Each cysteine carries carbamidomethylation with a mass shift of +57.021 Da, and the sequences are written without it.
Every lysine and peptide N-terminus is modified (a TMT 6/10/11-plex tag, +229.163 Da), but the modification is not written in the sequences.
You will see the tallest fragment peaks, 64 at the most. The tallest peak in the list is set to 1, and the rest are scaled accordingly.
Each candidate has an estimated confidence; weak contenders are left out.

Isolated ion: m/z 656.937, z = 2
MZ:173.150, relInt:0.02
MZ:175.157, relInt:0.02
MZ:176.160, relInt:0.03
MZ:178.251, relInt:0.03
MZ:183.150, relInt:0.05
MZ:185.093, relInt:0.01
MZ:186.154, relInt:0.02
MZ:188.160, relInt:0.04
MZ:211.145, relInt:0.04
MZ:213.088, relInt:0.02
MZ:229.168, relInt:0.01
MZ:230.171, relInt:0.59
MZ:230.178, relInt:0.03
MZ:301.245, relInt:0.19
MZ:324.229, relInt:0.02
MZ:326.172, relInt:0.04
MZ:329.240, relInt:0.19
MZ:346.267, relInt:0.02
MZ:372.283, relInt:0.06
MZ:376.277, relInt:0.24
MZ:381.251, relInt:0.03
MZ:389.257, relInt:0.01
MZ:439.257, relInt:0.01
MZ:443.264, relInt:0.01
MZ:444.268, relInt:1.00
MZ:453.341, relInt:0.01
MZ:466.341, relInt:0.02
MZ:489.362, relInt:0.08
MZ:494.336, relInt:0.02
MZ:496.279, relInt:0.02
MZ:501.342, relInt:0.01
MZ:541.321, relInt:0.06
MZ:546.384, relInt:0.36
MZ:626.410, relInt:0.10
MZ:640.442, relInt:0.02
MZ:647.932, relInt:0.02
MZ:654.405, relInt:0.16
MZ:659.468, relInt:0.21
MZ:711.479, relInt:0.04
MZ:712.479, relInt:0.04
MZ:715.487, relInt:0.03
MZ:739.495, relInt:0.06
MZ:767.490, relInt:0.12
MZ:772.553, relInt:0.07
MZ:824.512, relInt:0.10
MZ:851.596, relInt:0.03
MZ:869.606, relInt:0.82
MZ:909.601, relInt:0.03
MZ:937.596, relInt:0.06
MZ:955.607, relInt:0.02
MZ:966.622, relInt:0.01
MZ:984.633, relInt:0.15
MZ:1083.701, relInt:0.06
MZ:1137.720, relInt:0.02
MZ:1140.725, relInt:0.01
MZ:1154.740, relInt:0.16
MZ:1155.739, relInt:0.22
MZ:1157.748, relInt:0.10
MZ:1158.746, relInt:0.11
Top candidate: VDPLLGLK
Confidence in the match: 99%
Close rivals: none
Share of listed intensity explained: 80%
Bond coverage: 7 of 7
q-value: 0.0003
Protein: DNA-directed RNA polymerase subunit beta' (rpoC, Q250N9)
Taxon: Desulfitobacterium hafniense
Neutral mass: 1311.859 Da
Order not shown by the fragments: none
Fragment annotation: PL-CO internal (183.150), DP-CO internal (185.093), PL internal (211.145), DP internal (213.088), tag ion (230.171), a1 (301.245), PLL internal (324.229), DPL internal (326.172), b1 (329.240), y1 (376.277), PLLG internal (381.251), DPLL internal (439.257), b2 (444.268), y2 (489.362), PLLGL internal (494.336), b3 (541.321), y3 (546.384), a4 (626.410), precursor-H2O 2+ (647.932), b4 (654.405), y4 (659.468), a5 (739.495), b5 (767.490), y5 (772.553), b6 (824.512), y6 (869.606), a7 (909.601), b7 (937.596), y7-H2O (966.622), y7 (984.633)

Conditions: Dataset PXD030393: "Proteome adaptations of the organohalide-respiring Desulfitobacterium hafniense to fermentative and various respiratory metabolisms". Taxonomy: Desulfitobacterium hafniense DCB-2. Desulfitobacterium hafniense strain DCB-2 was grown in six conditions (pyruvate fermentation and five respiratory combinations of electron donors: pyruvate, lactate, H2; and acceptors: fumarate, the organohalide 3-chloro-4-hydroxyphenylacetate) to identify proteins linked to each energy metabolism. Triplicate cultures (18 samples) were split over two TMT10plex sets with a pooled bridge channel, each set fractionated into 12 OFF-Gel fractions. Sample conditions: strain: DCB-2; material: cells; extract: OFF-Gel peptide fraction; fraction: 03. Digestion: trypsin. Data were collected with HCD fragmentation on Orbitrap Fusion Lumos.